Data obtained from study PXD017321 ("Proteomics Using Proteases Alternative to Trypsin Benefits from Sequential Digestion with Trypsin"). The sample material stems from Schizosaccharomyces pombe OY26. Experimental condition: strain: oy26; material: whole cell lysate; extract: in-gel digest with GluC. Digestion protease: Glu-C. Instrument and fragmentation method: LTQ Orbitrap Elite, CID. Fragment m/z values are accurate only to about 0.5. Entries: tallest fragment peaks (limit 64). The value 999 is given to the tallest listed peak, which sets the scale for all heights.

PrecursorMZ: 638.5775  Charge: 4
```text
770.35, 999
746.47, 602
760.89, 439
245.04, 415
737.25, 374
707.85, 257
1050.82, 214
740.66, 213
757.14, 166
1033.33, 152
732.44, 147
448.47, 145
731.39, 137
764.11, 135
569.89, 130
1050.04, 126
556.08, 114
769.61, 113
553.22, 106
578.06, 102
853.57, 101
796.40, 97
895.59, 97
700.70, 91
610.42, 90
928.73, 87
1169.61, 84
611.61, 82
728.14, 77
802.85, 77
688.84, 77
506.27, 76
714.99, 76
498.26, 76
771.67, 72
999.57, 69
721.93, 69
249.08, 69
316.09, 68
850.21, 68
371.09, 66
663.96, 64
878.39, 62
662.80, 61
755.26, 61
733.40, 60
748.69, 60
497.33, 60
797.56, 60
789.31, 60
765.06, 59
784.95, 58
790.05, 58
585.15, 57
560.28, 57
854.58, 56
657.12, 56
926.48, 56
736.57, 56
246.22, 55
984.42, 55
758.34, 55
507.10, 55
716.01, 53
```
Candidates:
* SGVPRKDIWVTSKLWC(+57.02)NAHAPE	confident, 99%
Mods: carbamidomethylation on C16; Matched intensity: 40%; Cleavages seen: 12 of 21; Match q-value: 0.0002; Source protein: Uncharacterized oxidoreductase C26F1.07 (SPAC26F1.07, Q10494); Residues: 73-94; Taxon: Schizosaccharomyces pombe; Measured neutral mass: 2550.281 Da; Stretches of unproven order: S1-V3, P4-R5, K6-I8, W15-A18, P21-E22
Interpreted peaks: 770.35 -> y19+++ | 746.47 -> b19+++ | 245.04 -> y2 | 757.14 -> y13++ | 569.89 -> b10++ | 1050.04 -> b18++ | 853.57 -> b8 | 700.70 -> b18+++ | 728.14 -> b13++ | 506.27 -> y5-H2O | 316.09 -> y3 | 850.21 -> y14++ | 663.96 -> b12++ | 497.33 -> b5 | 854.58 -> b8 M+1 | 657.12 -> y11++ | 984.42 -> y8